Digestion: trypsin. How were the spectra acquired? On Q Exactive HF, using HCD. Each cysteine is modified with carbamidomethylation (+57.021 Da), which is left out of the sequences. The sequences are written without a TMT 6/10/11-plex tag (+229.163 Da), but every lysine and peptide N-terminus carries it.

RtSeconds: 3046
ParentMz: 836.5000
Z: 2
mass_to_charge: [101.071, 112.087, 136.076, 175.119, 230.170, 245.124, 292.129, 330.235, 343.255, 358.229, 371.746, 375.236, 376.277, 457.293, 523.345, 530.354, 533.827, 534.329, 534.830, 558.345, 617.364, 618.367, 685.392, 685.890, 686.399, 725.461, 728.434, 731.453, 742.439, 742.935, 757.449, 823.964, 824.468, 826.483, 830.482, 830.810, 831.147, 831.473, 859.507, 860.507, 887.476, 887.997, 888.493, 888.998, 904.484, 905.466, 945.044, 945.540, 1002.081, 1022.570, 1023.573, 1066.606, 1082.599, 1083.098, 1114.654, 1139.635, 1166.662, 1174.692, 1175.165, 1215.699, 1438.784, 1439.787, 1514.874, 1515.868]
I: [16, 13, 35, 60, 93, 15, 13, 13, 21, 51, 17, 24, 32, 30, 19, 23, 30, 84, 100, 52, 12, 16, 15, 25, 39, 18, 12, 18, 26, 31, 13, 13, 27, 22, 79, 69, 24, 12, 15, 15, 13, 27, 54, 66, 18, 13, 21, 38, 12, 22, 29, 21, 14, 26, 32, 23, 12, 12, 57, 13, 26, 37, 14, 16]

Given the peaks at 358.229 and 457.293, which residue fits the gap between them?
They sit 99.064 apart, and that matches valine (V) (residue mass 99.068).

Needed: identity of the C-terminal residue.
Residue: lysine (K).

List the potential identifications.
QVTPLFAYFK
Chance of being right: 0.99

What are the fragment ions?
y1+ (376.28), y2+ (523.35), y3+ (686.40), y4+ (757.45), y7+ (1114.65), y8+ (1215.70), b1+ (358.23), b2+ (457.29), b3+ (558.35), y5-NH3+ (887.48), a1+ (330.24), a3+ (530.35), Imm-Q (101.07), Imm-Y (136.08), whole tag (230.17)

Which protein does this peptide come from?
Aminopeptidase N (Anpep, P15684), residues 724 to 733.